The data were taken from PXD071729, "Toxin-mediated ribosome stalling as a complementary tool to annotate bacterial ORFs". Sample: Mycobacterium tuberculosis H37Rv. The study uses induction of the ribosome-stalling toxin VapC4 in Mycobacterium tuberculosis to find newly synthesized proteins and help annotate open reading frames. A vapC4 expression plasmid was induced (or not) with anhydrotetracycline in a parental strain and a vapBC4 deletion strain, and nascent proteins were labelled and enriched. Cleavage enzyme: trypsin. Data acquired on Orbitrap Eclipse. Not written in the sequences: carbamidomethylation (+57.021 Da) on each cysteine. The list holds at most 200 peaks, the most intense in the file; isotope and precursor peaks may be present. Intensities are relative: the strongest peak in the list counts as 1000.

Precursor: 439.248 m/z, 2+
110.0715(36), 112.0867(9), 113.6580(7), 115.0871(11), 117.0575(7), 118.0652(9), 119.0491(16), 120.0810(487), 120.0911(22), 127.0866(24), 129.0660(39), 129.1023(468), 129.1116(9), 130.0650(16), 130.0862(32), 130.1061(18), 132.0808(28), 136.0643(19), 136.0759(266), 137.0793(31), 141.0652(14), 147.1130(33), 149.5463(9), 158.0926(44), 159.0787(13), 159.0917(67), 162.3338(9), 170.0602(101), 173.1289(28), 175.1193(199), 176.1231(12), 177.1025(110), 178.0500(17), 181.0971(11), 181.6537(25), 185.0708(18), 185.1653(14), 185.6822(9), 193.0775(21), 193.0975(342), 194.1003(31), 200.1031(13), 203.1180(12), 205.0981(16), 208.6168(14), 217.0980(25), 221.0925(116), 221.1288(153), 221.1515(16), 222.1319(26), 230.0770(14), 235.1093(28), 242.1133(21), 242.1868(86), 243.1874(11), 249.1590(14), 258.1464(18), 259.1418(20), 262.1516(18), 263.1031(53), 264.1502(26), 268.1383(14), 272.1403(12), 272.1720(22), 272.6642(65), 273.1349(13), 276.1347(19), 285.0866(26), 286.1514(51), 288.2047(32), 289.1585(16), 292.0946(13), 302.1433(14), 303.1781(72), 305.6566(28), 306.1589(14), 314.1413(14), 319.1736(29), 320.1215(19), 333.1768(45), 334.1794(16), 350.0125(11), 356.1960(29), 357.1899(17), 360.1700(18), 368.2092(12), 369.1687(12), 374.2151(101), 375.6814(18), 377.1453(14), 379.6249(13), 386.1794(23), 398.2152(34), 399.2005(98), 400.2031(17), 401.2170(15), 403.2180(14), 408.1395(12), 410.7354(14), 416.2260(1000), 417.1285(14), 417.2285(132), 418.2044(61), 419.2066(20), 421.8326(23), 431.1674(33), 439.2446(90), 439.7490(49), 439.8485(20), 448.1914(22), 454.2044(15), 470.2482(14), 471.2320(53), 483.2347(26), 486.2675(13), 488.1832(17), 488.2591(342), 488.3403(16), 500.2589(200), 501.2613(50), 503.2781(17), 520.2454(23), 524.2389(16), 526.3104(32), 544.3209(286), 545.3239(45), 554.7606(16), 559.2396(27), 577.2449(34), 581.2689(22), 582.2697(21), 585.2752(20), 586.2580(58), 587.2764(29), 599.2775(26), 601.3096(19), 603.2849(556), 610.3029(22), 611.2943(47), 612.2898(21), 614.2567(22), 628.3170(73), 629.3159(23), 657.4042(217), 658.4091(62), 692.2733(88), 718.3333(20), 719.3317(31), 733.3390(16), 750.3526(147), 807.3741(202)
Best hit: GYLKPGSR
Confidence in the match: high
Also possible: -
Mods: none
Calculated mass: 876.4818 Da
Intensity explained: 36%
Backbone bonds with an ion: 7 of 7
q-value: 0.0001
Protein: Conserved protein (Rv0466, O53751)
Protein's organism: Mycobacterium tuberculosis
Observed mass: 876.481 Da
Order not fixed by the main ion series: none
Peak annotations: 416.2260 = y4; 193.0975 = a2; 544.3209 = y5; 136.0759 = imm Y; 657.4042 = y6; 175.1193 = y1; 417.2285 = y4 13C; 221.0925 = b2; 399.2005 = y4-NH3; 272.6642 = y5²⁺; 658.4091 = y6 13C; 545.3239 = y5 13C; 158.0926 = y1-NH3; 398.2152 = y4-H2O; 526.3104 = y5-H2O; 194.1003 = a2 13C; 137.0793 = imm Y 13C; 319.1736 = y3; 264.1502 = y5-NH3²⁺; 242.1133 = PGS internal; 262.1516 = y2; 400.2031 = y4-NH3 13C; 208.6168 = y4²⁺; 302.1433 = y3-NH3; 410.7354 = y7²⁺; 200.1031 = y4-NH3²⁺; 176.1231 = y1 13C; 112.0867 = imm R-NH3
Apparently also in the isolation window: AGFDNAQR (2+, m/z 439.71): 129.0660 = b2; 276.1347 = b3; 303.1781 = y2; 374.2151 = y3; 488.2591 = y4; 603.2849 = y5; 750.3526 = y6; 807.3741 = y7